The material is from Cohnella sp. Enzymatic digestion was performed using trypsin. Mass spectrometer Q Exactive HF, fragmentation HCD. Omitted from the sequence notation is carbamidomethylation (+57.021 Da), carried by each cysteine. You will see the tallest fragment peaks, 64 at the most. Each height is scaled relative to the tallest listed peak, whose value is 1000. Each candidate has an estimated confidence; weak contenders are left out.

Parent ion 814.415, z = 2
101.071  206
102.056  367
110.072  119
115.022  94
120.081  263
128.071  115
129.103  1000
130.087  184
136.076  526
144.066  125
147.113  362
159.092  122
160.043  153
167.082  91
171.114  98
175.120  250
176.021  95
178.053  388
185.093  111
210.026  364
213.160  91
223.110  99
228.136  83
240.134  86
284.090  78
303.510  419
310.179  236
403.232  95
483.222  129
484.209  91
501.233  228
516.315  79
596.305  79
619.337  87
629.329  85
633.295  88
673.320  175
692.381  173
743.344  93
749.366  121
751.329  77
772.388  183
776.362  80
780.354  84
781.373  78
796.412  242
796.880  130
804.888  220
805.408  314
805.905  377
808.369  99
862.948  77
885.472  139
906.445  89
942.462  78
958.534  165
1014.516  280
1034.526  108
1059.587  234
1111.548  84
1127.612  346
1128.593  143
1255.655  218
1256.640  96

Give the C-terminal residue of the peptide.
That is lysine (K).

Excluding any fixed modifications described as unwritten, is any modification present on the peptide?
None.

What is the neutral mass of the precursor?
From (m/z − 1.00728) × 2 we get 1626.815 Da.

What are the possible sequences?
DEKQIELVEAYYK 99%

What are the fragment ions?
[(147.11, "y1"), (310.18, "y2"), (673.32, "y5"), (772.39, "y6"), (885.47, "y7"), (1014.52, "y8"), (1127.61, "y9"), (1255.66, "y10"), (692.38, "y11++"), (501.23, "b4"), (129.10, "y1-H2O"), (130.09, "y1-NH3"), (483.22, "b4-H2O"), (484.21, "b4-NH3"), (596.31, "b5-H2O"), (805.41, "p-H2O++"), (805.91, "p-NH3++"), (101.07, "imm. Q"), (102.06, "imm. E"), (136.08, "imm. Y")]